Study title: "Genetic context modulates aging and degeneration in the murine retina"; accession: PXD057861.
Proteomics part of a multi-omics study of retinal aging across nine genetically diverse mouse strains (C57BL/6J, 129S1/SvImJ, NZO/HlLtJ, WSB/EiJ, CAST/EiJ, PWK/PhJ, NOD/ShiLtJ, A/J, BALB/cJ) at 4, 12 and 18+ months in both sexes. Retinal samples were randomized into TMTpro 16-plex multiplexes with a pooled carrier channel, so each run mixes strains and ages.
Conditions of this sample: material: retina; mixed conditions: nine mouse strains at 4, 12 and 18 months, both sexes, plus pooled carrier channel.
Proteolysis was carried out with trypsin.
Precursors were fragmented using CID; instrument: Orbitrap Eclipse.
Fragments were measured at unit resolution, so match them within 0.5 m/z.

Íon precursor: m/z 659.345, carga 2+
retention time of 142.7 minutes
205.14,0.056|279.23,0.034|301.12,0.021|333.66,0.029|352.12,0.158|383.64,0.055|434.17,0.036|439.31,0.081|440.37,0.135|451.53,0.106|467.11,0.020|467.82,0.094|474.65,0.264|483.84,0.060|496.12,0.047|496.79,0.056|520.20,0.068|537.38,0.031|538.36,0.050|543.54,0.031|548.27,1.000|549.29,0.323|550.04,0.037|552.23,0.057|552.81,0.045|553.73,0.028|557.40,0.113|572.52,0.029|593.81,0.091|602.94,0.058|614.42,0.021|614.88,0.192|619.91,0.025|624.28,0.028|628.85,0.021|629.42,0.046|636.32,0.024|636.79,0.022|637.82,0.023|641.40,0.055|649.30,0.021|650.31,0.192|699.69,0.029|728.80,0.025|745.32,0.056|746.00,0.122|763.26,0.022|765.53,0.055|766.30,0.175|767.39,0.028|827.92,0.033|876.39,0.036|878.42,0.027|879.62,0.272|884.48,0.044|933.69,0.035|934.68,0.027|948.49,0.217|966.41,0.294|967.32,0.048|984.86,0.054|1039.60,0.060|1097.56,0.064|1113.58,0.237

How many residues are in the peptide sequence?
8 residues.

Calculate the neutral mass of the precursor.
By the relation M = (m/z − 1.00728) × 2, M is 1316.675 Da.

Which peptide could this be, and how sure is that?
#1 [TMTpro]-EQGFLSFW 0.99

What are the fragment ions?
y1 205.14; y2 352.12; b1 434.17; y3 439.31; y4 552.23; precursor-18^2 650.31; b4 766.30; b4 M+1 767.39; b5 879.62; y7 884.48; b6-18 948.49; b6 966.41; b6 M+1 967.32; b7 1113.58

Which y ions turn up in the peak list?
y1, y2, y3, y4 and y7.

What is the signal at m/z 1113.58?
The ion observed at m/z 1113.58 is b7. It represents the first 7 residues (EQGFLSF), charge 1+.

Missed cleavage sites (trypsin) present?
Missed sites: 0.